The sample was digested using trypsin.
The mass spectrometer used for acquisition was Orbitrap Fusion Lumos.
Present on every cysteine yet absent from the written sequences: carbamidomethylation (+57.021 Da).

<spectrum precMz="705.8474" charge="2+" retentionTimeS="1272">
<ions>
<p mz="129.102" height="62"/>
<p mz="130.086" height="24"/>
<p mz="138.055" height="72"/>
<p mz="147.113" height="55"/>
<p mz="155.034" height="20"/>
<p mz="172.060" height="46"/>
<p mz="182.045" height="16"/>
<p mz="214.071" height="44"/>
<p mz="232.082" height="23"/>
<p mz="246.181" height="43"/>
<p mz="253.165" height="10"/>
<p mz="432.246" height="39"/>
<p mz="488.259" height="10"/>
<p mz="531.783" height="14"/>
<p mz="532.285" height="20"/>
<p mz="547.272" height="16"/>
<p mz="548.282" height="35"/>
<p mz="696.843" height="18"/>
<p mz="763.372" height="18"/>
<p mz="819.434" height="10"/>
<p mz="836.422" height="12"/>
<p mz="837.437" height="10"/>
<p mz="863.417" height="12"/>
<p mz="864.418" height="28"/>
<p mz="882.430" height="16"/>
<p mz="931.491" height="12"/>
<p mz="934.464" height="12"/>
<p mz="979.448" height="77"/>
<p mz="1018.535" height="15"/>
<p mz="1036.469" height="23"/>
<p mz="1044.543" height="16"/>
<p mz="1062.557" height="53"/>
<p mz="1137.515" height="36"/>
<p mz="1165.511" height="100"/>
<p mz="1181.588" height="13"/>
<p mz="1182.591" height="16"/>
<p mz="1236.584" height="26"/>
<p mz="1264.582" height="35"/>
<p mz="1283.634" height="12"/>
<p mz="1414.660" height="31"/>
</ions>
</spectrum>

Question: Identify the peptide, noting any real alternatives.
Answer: LRYDTNTDGEVK 99%

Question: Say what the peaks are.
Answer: b10 = 1165.51 | b8 = 979.45 | y1-H2O = 129.10 | y1 = 147.11 | y2 = 246.18 | y4 = 432.25 | a10 = 1137.52 | b11 = 1264.58 | b4 = 548.28 | b7 = 864.42 | a11 = 1236.58 | y1-NH3 = 130.09 | b9 = 1036.47 | b6 = 763.37 | precursor-H2O++ = 696.84 | y5 = 547.27 | y8 = 863.42 | a7 = 836.42 | b2-NH3 = 253.17

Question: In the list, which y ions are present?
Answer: y1, y2, y4, y5 and y8.

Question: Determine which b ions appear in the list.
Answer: b4, b6, b7, b8, b9, b10 and b11.

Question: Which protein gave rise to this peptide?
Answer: YD repeat-containing protein (Fjoh_3729, A5FDH8), residues 748 to 759; the same sequence is also encoded elsewhere (other genes: 1).